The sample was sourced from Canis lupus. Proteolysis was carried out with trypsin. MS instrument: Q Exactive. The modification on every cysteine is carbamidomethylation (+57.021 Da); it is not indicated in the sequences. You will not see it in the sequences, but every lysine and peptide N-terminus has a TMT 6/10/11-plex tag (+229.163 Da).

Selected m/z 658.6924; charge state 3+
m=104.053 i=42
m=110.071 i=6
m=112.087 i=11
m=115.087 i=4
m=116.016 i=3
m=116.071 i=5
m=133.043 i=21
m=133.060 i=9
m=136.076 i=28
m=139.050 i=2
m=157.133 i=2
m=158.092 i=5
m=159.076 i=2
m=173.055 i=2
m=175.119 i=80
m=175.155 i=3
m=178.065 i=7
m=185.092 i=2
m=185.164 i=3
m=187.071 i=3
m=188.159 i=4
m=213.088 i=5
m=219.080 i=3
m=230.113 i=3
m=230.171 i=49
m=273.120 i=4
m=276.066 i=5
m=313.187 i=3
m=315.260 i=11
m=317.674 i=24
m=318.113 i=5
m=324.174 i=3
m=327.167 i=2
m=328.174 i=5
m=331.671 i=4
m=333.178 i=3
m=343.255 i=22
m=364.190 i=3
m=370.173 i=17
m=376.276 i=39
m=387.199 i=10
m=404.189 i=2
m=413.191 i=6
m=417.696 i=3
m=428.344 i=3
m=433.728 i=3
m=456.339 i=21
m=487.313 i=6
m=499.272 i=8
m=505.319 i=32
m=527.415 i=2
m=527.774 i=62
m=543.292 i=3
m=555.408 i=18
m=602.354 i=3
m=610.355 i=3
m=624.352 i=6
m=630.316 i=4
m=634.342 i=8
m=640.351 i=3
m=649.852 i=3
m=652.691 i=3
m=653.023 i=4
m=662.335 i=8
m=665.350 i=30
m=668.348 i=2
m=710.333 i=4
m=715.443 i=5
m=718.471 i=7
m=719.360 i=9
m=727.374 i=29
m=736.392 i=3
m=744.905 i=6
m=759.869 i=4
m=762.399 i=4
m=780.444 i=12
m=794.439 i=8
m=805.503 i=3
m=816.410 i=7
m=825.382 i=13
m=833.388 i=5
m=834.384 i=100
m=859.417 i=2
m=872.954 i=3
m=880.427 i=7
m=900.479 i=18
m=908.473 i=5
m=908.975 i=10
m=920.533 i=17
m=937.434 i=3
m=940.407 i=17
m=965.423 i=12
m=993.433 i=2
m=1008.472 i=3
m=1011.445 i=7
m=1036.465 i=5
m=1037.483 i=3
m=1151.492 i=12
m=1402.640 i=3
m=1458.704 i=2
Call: LLVYSDGNRPSGVPDR
Conf.: confident
Formula: C83[13C]4H141N24[15N]O27; Calculated mass: 1973.0533 Da; Measured neutral mass: 1973.055 Da
Peak annotations: 175.119 (y1); 387.199 (y3); 543.292 (y5); 630.316 (y6); 727.374 (y7); 364.190 (y7^2+); 527.774 (y10^2+); 710.333 (y13^2+); 759.869 (y14^2+); 816.410 (y15^2+); 343.255 (b1); 456.339 (b2); 555.408 (b3); 718.471 (b4); 805.503 (b5); 920.533 (b6); 624.352 (b9^2+); 744.905 (b12^2+); 794.439 (b13^2+); 900.479 (b15^2+); 158.092 (y1-NH3); 273.120 (y2-NH3); 370.173 (y3-NH3); 433.728 (y8-NH3^2+); 1402.640 (y13-NH3); 736.392 (b12-NH3^2+); 315.260 (a1); 428.344 (a2); 527.415 (a3); 652.691 (p-H2O^3+); 653.023 (p-NH3^3+); 173.055 (DG internal); 185.092 (PS internal); 213.088 (PD internal); 328.174 (GNR internal); 112.087 (imm R-NH3); 136.076 (imm Y); 230.171 (whole tag)